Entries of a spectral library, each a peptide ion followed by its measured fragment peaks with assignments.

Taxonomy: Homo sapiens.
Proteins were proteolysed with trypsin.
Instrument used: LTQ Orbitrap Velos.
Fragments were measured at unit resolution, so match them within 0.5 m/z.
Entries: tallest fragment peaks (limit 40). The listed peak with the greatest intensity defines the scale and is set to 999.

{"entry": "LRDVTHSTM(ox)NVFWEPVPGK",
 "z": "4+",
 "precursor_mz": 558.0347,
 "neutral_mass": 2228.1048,
 "m_z": [301.23, 406.86, 409.25, 415.03, 424.29, 480.44, 495.03, 497.30, 498.28, 500.29, 511.39, 513.25, 514.32, 522.23, 523.30, 526.45, 528.48, 529.39, 578.38, 579.18, 586.54, 587.28, 610.92, 624.70, 626.44, 634.42, 636.04, 636.89, 643.88, 668.53, 669.29, 709.53, 710.52, 722.44, 802.59, 812.40, 813.46, 867.14, 868.21, 959.46],
 "intensity": [125, 141, 225, 618, 306, 100, 76, 504, 129, 145, 75, 72, 73, 253, 113, 83, 81, 150, 132, 82, 309, 77, 75, 171, 144, 97, 762, 204, 199, 103, 88, 999, 168, 113, 235, 310, 108, 264, 75, 124],
 "assignment": ["y3", "y7(2+)", "", "", "b11(3+)", "", "", "y5", "y5 isotope", "", "", "", "", "", "", "", "", "b9(2+)", "", "", "b10(2+)", "y10(2+)", "b15(3+)", "", "y6", "", "b11(2+)", "", "b16(3+)", "", "", "b12(2+)", "", "b6", "b13(2+)", "y7", "y7 isotope", "b14(2+)", "", "y8"]}
Confidence: 99%